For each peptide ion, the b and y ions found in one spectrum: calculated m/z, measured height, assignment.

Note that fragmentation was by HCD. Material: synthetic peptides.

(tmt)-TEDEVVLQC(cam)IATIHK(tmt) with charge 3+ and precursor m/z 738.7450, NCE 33
257.171 33 y(2)²⁺
313.713 8 y(3)²⁺
331.218 2 b(1)
364.237 11 y(4)²⁺
376.276 50 y(1)
399.755 15 y(5)²⁺
456.297 4 y(6)²⁺
460.260 3 b(2)
513.335 100 y(2)
536.313 8 y(7)²⁺
575.287 8 b(3)
600.342 4 y(8)²⁺
626.419 24 y(3)
656.884 5 y(9)²⁺
704.330 18 b(4)
706.418 2 y(10)²⁺
727.466 36 y(4)
798.503 44 y(5)
803.398 52 b(5)
820.474 2 y(12)²⁺
902.467 68 b(6)
911.588 11 y(6)
919.980 2 b(14)²⁺
1015.551 26 b(7)
1071.618 12 y(7)
1143.609 15 b(8)
1199.677 5 y(8)
1303.640 5 b(9)
1312.761 2 y(9)
1416.724 1 b(10)
1487.761 1 b(11)

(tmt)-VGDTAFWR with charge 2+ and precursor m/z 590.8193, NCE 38
175.119 100 y(1)
329.239 31 b(1)
361.198 14 y(2)
386.260 7 b(2)
501.287 92 b(3)
508.267 6 y(3)
579.304 8 y(4)
602.335 34 b(4)
673.372 86 b(5)
680.352 95 y(5)
795.378 5 y(6)
820.440 60 b(6)
852.400 28 y(7)

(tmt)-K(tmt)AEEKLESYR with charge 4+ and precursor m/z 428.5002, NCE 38
175.119 41 y(1)
294.218 5 b(1)²⁺
329.736 13 b(2)²⁺
338.182 9 y(2)
386.581 22 b(6)³⁺
394.258 62 b(3)²⁺
425.214 59 y(3)
458.779 57 b(4)²⁺
522.826 100 b(5)²⁺
554.257 92 y(4)
667.341 35 y(5)
795.436 4 y(6)

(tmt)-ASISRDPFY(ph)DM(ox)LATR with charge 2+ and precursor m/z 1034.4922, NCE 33
175.119 21 y(1)
276.167 8 y(2)
301.207 4 b(1)
347.204 9 y(3)
388.239 5 b(2)
460.288 6 y(4)
501.323 7 b(3)
588.355 4 b(4)
607.323 27 y(5)
722.350 3 y(6)
731.334 7 b(10)²⁺
744.457 13 b(5)
784.334 2 y(12)²⁺
804.852 2 b(11)²⁺
859.484 100 b(6)
884.392 3 y(14)²⁺
896.913 3 b(13)²⁺
947.436 2 b(14)²⁺
1103.605 2 b(8)
1209.501 25 y(9)
1324.528 3 y(10)
1346.634 3 b(9)
1461.661 23 b(10)

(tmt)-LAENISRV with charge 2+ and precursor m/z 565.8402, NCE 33
274.187 17 y(2)
343.254 83 b(1)
361.219 17 y(3)
414.291 42 b(2)
474.303 8 y(4)
507.301 25 b(7)²⁺
543.334 83 b(3)
588.346 42 y(5)
657.377 100 b(4)
717.389 17 y(6)
770.461 33 b(5)
788.426 42 y(7)
857.493 17 b(6)

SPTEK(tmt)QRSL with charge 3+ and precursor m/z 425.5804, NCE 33
132.102 1 y(1)
185.092 9 b(2)
430.779 19 y(5)²⁺
495.301 34 y(6)²⁺
503.294 6 y(4)
528.804 3 b(7)²⁺
545.825 100 y(7)²⁺
594.351 15 y(8)²⁺

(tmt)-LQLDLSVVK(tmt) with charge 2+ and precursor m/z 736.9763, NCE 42
343.254 93 b(1)
376.276 100 y(1)
471.313 81 b(2)
475.344 53 y(2)
574.413 19 y(3)
584.397 17 b(3)
661.445 25 y(4)
699.424 85 b(4)
774.529 25 y(5)
812.508 19 b(5)
889.556 12 y(6)
899.540 29 b(6)
998.608 10 b(7)
1002.640 7 y(7)
1097.677 6 b(8)
1130.698 5 y(8)

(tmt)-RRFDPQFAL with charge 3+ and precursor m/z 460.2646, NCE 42
132.102 13 y(1)
203.139 4 y(2)
271.690 6 b(2)²⁺
345.224 5 b(3)²⁺
386.271 1 b(1)
402.738 100 b(4)²⁺
451.264 8 b(5)²⁺
515.293 15 b(6)²⁺
542.372 1 b(2)
588.827 1 b(7)²⁺
804.468 3 b(4)

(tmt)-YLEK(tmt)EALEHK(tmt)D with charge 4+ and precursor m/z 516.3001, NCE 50
134.045 1 y(1)
210.125 2 y(3)³⁺
314.684 14 y(3)²⁺
393.234 48 b(1)
491.303 81 y(2)
496.813 57 b(4)²⁺
506.318 33 b(2)
561.334 100 b(5)²⁺
596.853 44 b(6)²⁺
628.362 21 y(3)
635.360 29 b(3)
653.395 15 b(7)²⁺
717.916 5 b(8)²⁺
757.404 8 y(4)
835.480 5 y(10)²⁺
870.488 3 y(5)
1121.661 3 b(5)